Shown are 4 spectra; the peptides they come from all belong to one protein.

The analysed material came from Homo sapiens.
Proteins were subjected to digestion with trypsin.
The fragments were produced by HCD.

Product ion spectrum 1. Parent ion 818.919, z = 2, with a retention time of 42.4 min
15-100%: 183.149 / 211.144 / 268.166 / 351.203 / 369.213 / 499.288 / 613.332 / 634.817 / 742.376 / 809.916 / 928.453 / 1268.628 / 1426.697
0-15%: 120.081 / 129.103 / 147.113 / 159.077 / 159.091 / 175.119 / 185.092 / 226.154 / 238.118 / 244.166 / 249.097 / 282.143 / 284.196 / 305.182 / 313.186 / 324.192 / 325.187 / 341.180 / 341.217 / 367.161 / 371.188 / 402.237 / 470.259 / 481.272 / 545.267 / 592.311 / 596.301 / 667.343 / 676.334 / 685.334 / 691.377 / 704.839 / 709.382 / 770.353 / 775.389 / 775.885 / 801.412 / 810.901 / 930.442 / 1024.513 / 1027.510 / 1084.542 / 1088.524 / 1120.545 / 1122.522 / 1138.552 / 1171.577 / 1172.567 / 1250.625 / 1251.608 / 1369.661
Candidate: PIGTPSGVWENPPSAK
Posterior probability: 0.99
Fragment assignments:
147.113  y1
305.182  y3
402.237  y4
499.288  y5
613.332  y6
742.376  y7
928.453  y8
1084.542  y10
1171.577  y11
1268.628  y12
634.817  y12²⁺
685.334  y13²⁺
1426.697  y14
211.144  b2
268.166  b3
369.213  b4
709.382  b8
1024.513  b10
1138.552  b11
129.103  y1-H2O
481.272  y5-H2O
596.301  y6-NH3
1250.625  y12-H2O
1251.608  y12-NH3
676.334  y13-H2O²⁺
351.203  b4-H2O
592.311  b7-H2O
691.377  b8-H2O
1120.545  b11-H2O
183.149  a2
341.217  a4
809.916  precursor-H2O²⁺
159.077  GT internal
185.092  PS internal
282.143  PPS internal
341.180  PSGV internal
159.091  W immonium

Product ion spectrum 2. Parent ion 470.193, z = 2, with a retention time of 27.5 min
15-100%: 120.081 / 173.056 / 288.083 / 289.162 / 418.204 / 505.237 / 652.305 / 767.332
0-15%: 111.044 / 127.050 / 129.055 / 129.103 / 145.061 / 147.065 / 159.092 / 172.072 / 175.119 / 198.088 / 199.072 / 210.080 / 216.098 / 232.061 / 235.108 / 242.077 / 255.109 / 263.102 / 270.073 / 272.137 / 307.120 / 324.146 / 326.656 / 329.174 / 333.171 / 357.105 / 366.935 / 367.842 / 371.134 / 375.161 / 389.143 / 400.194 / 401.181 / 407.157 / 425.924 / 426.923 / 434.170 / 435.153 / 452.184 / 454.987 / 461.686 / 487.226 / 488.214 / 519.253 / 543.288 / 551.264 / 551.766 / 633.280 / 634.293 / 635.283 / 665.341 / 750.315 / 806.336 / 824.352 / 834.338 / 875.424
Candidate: N[+0.9840]GDFSENR
Posterior probability: 0.99
Fragment assignments:
175.119  y1
289.162  y2
418.204  y3
505.237  y4
652.305  y5
326.656  y5²⁺
767.332  y6
824.352  y7
173.056  b2
288.083  b3
435.153  b4
272.137  y2-NH3
400.194  y3-H2O
401.181  y3-NH3
487.226  y4-H2O
488.214  y4-NH3
634.293  y5-H2O
635.283  y5-NH3
375.161  y6-H2O²⁺
806.336  y7-H2O
270.073  b3-H2O
145.061  a2
407.157  a4
235.108  FS internal
263.102  DF internal
120.081  F immonium

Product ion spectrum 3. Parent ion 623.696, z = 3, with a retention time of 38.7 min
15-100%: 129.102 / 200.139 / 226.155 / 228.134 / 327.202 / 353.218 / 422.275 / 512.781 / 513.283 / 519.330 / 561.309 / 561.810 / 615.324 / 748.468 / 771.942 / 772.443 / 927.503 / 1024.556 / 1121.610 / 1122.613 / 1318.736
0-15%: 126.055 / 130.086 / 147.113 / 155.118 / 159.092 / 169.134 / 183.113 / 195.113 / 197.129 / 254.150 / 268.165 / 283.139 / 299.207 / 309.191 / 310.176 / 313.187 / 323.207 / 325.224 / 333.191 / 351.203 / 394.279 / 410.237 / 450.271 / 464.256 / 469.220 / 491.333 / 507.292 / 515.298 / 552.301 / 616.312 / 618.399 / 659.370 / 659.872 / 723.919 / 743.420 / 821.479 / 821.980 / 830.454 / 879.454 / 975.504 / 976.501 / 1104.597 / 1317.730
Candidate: NLVPKPVPPPSKPNAWK
Posterior probability: 0.99
Fragment assignments:
147.113  y1
333.191  y2
615.324  y5
743.420  y6
830.454  y7
927.503  y8
464.256  y8²⁺
1024.556  y9
512.781  y9²⁺
1121.610  y10
561.309  y10²⁺
1317.730  y12
659.370  y12²⁺
771.942  y14²⁺
821.479  y15²⁺
228.134  b2
327.202  b3
748.468  b7
129.102  y1-H2O
130.086  y1-NH3
552.301  y10-H2O²⁺
309.191  b3-H2O
310.176  b3-NH3
268.165  b5-NH3²⁺
200.139  a2
299.207  a3
169.134  VP-CO internal
195.113  PP internal
197.129  VP internal
226.155  PK internal
283.139  PNA internal
313.187  PSK internal
323.207  PKP internal
325.224  VPK internal
410.237  PPSK internal
422.275  VPKP internal
469.220  PNAW internal
507.292  PPPSK internal
519.330  PKPVP internal
159.092  W immonium
513.283  y9²⁺ 13C
561.810  y10²⁺ 13C
659.872  y12²⁺ 13C
821.980  y15²⁺ 13C
1122.613  y10 13C
1318.736  y12 13C

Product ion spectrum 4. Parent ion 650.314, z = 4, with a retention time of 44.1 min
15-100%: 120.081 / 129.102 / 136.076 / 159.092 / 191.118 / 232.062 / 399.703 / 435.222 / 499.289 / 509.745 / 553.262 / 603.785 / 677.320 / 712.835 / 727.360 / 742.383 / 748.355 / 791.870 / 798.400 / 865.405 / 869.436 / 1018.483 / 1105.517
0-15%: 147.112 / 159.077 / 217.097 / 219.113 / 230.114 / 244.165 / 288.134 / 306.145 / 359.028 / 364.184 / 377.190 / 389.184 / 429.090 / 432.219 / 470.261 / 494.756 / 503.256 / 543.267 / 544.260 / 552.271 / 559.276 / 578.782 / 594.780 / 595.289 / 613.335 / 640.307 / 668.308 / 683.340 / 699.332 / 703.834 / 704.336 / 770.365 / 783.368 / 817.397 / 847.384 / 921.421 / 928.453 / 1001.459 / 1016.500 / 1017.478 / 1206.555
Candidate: VSKEDPAAAFSAAFTSPGSHHANGNK
Posterior probability: 0.99
Fragment assignments:
147.112  y1
432.219  y4
503.256  y5
921.421  y9
1018.483  y10
509.745  y10²⁺
1105.517  y11
553.262  y11²⁺
1206.555  y12
603.785  y12²⁺
677.320  y13²⁺
712.835  y14²⁺
748.355  y15²⁺
791.870  y16²⁺
865.405  y17²⁺
559.276  b5
727.360  b7
364.184  b7²⁺
798.400  b8
399.703  b8²⁺
869.436  b9
435.222  b9²⁺
1016.500  b10
552.271  b11²⁺
699.332  b21³⁺
129.102  y1-H2O
847.384  y8-NH3
1001.459  y10-NH3
544.260  y11-H2O²⁺
594.780  y12-H2O²⁺
668.308  y13-H2O²⁺
703.834  y14-H2O²⁺
543.267  b11-H2O²⁺
578.782  b12-H2O²⁺
159.077  SA internal
191.118  AF-CO internal
219.113  AF internal
230.114  SAA internal
288.134  AFS-H2O internal
306.145  AFS internal
120.081  F immonium
704.336  y14-H2O²⁺ 13C

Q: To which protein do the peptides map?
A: Vasculin-like protein 1 (GPBP1L1, Q9HC44).

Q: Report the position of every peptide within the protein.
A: PIGTPSGVWENPPSAK (175-190), VSKEDPAAAFSAAFTSPGSHHANGNK (201-226), NLVPKPVPPPSKPNAWK (237-253), NGDFSENR (334-341).

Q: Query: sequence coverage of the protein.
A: In residues: 67 of 474, or 14%.